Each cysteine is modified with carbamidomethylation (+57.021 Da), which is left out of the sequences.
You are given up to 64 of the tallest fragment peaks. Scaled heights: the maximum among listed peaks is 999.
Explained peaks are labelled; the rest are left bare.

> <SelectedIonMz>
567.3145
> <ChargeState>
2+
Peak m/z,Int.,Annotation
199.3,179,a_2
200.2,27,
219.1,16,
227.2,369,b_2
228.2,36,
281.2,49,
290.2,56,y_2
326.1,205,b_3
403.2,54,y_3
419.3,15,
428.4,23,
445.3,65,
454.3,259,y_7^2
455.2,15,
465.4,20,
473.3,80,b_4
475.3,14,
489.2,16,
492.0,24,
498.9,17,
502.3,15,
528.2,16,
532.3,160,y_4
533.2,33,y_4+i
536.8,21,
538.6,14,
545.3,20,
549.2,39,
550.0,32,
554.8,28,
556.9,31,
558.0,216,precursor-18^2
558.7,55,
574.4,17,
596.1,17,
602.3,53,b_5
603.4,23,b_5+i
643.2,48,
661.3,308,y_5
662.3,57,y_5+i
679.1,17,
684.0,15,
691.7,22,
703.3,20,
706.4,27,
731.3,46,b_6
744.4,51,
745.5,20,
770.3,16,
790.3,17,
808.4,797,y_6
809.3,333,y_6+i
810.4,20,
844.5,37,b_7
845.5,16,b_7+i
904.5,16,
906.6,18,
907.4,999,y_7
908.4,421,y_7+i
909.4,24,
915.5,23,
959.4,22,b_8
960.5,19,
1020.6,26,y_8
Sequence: LLVFEEIDR
P(correct): 0.99
Alternatives: none in contention
Formula: C52H84N12O16 | Monoisotopic mass: 1132.6128 Da | Precursor mass error: +1.4 ppm | Intensity explained: 82% | Bonds covered: 8 of 8 | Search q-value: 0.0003 | Protein match: adenylate kinase (KP509_13G038800, A0A8T2TKA4) | Organism: Ceratopteris richardii | Precursor neutral mass: 1132.614 Da | Order not fixed by the main ion series: none

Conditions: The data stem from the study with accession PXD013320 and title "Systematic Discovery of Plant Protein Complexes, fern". In terms of species, the sample is from Ceratopteris richardii. Sample details: run type: fraction series; material: frond extract; extract: native extract, size exclusion chromatography. The proteins were cleaved with trypsin. Measurements were performed with Orbitrap Fusion as the instrument. Low-resolution MS/MS; allow 0.5 m/z on fragment masses.